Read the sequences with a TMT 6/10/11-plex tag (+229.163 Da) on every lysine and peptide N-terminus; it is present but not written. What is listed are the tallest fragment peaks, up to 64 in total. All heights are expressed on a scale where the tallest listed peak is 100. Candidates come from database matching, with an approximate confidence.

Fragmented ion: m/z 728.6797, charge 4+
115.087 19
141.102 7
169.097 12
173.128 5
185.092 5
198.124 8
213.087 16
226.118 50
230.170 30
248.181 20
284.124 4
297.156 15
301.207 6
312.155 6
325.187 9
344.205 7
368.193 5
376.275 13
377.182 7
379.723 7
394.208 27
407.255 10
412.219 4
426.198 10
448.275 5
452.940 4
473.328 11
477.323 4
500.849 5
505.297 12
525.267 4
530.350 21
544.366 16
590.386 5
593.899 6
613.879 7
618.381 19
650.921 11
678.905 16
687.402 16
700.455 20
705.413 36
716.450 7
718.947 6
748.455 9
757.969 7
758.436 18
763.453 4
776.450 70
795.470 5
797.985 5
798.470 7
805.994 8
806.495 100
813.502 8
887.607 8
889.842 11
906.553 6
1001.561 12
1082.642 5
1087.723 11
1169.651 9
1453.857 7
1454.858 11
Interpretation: AFGISAPQVSIPDVNVSLKGPK, firm
PTMs: only the fixed ones | Monoisotopic mass: 2910.7151 Da | Intensity explained: 74% | Cleavages seen: 19 of 21 | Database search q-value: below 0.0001 | Protein match: AHNAK nucleoprotein (AHNAK, A0A3Q2HJF2) | Species: Equus caballus | Precursor neutral mass: 2910.690 Da
Explained peaks: AP-CO internal 141.102; AP internal 169.097; PD-CO internal 185.092; PQ-CO internal 198.124; PD internal 213.087; PQ internal 226.118; intact tag 230.170; APQ internal 297.156; b(1) 301.207; PDV internal 312.155; PQV internal 325.187; y(1) 376.275; PQVS internal 412.219; PDVN internal 426.198; b(2) 448.275; y(2) 473.328; y(5)(2+) 500.849; b(3) 505.297; PDVNV internal 525.267; y(3) 530.350; y(6)(2+) 544.366; a(4) 590.386; y(7)(2+) 593.899; b(4) 618.381; y(8)(2+) 650.921; b(5)-H2O 687.402; y(9)(2+) 700.455; b(5) 705.413; a(6) 748.455; y(10)(2+) 757.969; b(6)-H2O 758.436; b(6) 776.450; y(11)-NH3(2+) 797.985; y(11)(2+) 806.495; y(4) 887.607; y(13)(2+) 906.553; b(8) 1001.561; y(6) 1087.723; b(10)-H2O 1169.651

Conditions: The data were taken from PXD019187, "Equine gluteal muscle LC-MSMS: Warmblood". Taxon: Equus caballus. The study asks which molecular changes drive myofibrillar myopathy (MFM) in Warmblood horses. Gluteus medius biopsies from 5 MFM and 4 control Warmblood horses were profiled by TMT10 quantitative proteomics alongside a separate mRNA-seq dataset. Sample conditions: strain: Warmblood; material: gluteus medius muscle; mixed groups: myofibrillar myopathy and control horses in one TMT10 set; extract: RIPA buffer protein extract, tryptic peptides. Peptides were produced with trypsin as the protease. Mass spectrometer used: Q Exactive HF.